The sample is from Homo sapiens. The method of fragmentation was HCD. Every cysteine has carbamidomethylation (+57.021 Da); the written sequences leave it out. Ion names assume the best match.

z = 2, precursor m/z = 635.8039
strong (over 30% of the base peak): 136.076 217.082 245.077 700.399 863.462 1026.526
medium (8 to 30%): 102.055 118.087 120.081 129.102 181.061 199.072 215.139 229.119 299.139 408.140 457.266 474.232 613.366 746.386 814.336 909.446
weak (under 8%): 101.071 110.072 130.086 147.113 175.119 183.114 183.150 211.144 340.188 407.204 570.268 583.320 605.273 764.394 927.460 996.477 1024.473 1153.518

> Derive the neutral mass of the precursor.
Take the m/z, subtract 1.00728, multiply what remains by 2, and you get 1269.593 Da.

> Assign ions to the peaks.
y1 +V 118.09, y4 +PLQ(+0.98) 457.27, y5 +R 613.37, y6 +S 700.40, y7 +Y 863.46, y8 +Y 1026.53, b2 +DE 245.08, b3 +Y 408.14, b6 +YSR 814.34, b8 +PL 1024.47, b9 +Q(+0.98) 1153.52, y2-H2O 229.12, a2 217.08, a8 996.48, int. PL-CO 183.15, int. PL 211.14, int. PLQ(+0.98) 340.19, int. YSR 407.20, int. YYSR 570.27, imm. E 102.06, imm. Y 136.08

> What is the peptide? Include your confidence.
DEYYSRPLQ(+0.98)V
Reliability: 0.99

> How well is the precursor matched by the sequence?
Since the calculated m/z is 635.8011, the error works out to +4.3 ppm.